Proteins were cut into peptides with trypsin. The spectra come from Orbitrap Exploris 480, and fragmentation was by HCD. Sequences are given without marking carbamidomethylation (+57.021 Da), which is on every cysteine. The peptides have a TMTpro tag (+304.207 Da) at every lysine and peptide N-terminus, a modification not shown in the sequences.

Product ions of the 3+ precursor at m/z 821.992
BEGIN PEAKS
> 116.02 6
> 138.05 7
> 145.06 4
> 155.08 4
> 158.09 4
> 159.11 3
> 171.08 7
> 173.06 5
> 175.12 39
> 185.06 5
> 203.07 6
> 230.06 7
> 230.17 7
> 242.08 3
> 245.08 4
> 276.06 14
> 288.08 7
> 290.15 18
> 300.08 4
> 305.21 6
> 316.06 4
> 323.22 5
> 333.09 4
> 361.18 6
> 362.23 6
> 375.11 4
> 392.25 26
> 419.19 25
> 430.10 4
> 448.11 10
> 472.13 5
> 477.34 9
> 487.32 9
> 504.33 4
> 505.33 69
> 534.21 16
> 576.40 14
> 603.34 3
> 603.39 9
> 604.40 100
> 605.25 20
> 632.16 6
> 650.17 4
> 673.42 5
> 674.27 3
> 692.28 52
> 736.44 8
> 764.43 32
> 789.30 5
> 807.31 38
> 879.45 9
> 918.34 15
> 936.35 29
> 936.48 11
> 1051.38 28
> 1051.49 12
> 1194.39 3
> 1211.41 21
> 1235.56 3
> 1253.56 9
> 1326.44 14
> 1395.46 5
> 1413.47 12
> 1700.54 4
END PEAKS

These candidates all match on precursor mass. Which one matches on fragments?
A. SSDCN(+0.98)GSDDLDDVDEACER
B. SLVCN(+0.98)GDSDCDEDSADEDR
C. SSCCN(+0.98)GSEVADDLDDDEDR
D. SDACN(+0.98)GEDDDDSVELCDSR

SLVCN(+0.98)GDSDCDEDSADEDR, choice B. Matched b and y fragment ions: 2 for A, 21 for B, 5 for C and 2 for D.

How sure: almost certain, 99%
Fragment assignments: [(175.12, "y1"), (290.15, "y2"), (419.19, "y3"), (534.21, "y4"), (605.25, "y5"), (692.28, "y6"), (807.31, "y7"), (936.35, "y8"), (1051.38, "y9"), (1211.41, "y10"), (1326.44, "y11"), (1413.47, "y12"), (1700.54, "y15"), (392.25, "b1"), (505.33, "b2"), (604.40, "b3"), (764.43, "b4"), (879.45, "b5"), (936.48, "b6"), (1051.49, "b7"), (1253.56, "b9"), (158.09, "y1-NH3"), (674.27, "y6-H2O"), (789.30, "y7-H2O"), (918.34, "y8-H2O"), (1194.39, "y10-NH3"), (1395.46, "y12-H2O"), (487.32, "b2-H2O"), (1235.56, "b9-H2O"), (477.34, "a2"), (576.40, "a3"), (736.44, "a4"), (145.06, "internal-N(+0.98)G-CO"), (173.06, "internal-N(+0.98)G"), (185.06, "internal-DS-H2O"), (203.07, "internal-DS"), (245.08, "internal-DE"), (276.06, "internal-CN(+0.98)"), (288.08, "internal-N(+0.98)GD"), (333.09, "internal-CN(+0.98)G"), (375.11, "internal-N(+0.98)GDS"), (448.11, "internal-CN(+0.98)GD"), (305.21, "cleaved tag")]